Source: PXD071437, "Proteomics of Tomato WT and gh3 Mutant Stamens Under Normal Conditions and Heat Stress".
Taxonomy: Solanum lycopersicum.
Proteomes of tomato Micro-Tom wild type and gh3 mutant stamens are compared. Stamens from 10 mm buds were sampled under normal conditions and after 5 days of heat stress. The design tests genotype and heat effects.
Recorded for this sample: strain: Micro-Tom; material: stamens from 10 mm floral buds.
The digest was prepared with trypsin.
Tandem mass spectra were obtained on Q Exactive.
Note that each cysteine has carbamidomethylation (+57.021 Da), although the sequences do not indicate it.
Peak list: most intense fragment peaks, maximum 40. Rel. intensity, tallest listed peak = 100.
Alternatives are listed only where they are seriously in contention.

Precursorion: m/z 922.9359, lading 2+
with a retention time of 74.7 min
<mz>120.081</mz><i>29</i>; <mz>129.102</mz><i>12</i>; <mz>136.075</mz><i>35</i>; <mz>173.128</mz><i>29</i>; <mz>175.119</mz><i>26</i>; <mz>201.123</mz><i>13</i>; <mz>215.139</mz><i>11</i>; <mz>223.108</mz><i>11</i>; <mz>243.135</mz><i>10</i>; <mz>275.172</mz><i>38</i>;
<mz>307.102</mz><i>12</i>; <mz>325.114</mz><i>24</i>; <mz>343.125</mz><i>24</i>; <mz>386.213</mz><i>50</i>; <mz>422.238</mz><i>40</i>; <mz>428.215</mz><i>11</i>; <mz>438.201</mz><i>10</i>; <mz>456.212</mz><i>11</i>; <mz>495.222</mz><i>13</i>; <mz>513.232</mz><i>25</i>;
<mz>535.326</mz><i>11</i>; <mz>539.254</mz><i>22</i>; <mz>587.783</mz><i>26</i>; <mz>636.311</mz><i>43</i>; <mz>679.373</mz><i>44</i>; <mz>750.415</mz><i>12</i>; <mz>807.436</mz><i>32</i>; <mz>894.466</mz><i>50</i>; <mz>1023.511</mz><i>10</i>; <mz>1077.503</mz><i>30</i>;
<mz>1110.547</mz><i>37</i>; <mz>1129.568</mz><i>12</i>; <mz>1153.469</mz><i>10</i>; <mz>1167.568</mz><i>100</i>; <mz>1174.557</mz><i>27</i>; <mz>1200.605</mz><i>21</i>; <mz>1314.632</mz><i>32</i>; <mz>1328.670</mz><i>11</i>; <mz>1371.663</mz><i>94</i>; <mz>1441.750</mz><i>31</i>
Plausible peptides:
  EGSSLGFGSESGAGSLFGAK [99%]
PTMs: none
Formula: C79H121N21O30
Protein: RanBD1 domain-containing protein (LOC101248860, A0A3Q7FTH5)
Protein's organism: Solanum lycopersicum
Identified fragments: [(120.081, "Imm-F"), (129.102, "y1-H2O"), (201.123, "y2-NH3"), (275.172, "y3"), (343.125, "b4-H2O"), (422.238, "y4"), (456.212, "b5-H2O"), (513.232, "b6-H2O"), (535.326, "y5"), (679.373, "y7"), (750.415, "y8"), (807.436, "y9"), (894.466, "y10"), (1023.511, "y11"), (1110.547, "y12"), (1167.568, "y13"), (1314.632, "y14"), (1371.663, "y15")]